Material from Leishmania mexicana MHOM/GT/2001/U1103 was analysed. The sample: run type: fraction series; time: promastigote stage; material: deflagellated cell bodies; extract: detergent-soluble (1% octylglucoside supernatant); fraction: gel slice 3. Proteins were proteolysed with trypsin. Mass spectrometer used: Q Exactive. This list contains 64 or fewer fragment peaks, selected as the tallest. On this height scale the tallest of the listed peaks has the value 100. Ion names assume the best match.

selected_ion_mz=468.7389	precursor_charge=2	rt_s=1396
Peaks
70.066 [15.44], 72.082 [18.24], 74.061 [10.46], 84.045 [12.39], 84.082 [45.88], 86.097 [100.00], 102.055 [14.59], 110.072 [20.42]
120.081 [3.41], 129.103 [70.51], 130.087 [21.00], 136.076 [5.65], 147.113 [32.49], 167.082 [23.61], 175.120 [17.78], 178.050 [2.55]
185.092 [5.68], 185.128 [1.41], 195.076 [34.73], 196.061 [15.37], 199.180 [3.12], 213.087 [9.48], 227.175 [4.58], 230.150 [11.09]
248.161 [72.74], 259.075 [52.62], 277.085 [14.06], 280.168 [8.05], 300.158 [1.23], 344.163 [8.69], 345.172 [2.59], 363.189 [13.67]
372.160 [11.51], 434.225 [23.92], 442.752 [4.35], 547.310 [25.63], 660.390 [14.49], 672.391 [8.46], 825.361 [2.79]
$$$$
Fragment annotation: 147.11 = y(1) +K, 248.16 = y(2) +T, 363.19 = y(3) +D, 434.23 = y(4) +A, 547.31 = y(5) +L, 660.39 = y(6) +I, 277.09 = b(2) +EM(+15.99), 129.10 = y(1)-H2O, 130.09 = y(1)-NH3, 230.15 = y(2)-H2O, 213.09 = b(2)-CH4SO, 259.08 = b(2)-H2O, 372.16 = b(3)-H2O, 102.06 = a(1), 185.13 = internal LA, 199.18 = internal IL-CO, 227.18 = internal IL, 300.16 = internal LAD, 74.06 = imm. T, 84.05 = imm. E-H2O, 84.08 = imm. K-NH3, 86.10 = imm. L/I
Candidates, best first:
* EM(+15.99)ILADTK (99%)
Modified residues: oxidation on M2
Molecular formula: C39H69N9O15S
Intensity explained: 74%
Bond coverage: 6 of 7
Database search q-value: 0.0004
Protein: Pyruvate, phosphate dikinase (LMXM_11_1000, E9ANP4)
Taxon: Leishmania mexicana